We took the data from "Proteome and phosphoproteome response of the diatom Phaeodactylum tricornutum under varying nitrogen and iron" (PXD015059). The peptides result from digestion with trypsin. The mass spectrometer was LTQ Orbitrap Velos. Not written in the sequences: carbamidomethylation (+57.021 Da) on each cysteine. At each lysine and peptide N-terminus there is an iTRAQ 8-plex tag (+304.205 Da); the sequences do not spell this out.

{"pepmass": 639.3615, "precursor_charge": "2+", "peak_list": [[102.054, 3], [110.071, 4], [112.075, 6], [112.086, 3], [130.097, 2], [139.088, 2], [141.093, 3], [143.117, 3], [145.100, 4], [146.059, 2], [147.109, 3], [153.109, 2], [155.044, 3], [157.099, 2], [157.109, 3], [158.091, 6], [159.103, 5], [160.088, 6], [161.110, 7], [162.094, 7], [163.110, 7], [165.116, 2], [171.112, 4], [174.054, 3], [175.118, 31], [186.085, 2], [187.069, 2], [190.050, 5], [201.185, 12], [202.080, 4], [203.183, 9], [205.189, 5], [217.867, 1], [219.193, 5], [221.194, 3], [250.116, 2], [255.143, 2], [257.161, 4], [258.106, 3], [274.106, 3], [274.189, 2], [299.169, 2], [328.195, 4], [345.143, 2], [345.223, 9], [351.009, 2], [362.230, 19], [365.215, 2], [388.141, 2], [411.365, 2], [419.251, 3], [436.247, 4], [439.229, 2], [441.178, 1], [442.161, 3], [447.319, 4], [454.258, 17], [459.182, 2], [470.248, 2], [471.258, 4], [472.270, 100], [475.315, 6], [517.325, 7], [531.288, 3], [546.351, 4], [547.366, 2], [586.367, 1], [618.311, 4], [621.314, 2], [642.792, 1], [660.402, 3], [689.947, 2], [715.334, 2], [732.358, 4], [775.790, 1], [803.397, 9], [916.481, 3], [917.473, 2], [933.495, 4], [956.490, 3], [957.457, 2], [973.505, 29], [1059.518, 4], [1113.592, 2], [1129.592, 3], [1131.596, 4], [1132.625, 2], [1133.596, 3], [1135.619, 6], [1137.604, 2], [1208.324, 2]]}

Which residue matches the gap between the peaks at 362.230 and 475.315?
A difference of 113.085 is observed; it matches leucine or isoleucine (L/I), residue mass 113.084.

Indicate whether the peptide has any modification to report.
No, none.

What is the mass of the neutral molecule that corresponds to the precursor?
Computed: 1276.708 Da. Method: (m/z − 1.00728) × 2.

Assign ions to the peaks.
175.118: y1 | 274.189: y2 | 345.223: y3 | 531.288: y5 | 618.311: y6 | 732.358: y7 | 803.397: y8 | 916.481: y9 | 362.230: b1 | 475.315: b2 | 546.351: b3 | 660.402: b4 | 933.495: b7 | 157.109: y1-H2O | 158.091: y1-NH3 | 257.161: y2-NH3 | 328.195: y3-NH3 | 715.334: y7-NH3 | 447.319: a2 | 258.106: internal GEA | 299.169: internal IAN | 102.054: E immonium | 112.086: R-NH3 immonium

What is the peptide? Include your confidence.
GIANSGEAVR
P(correct): 99%
Also possible: none

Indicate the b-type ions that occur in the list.
b1, b2, b3, b4 and b7.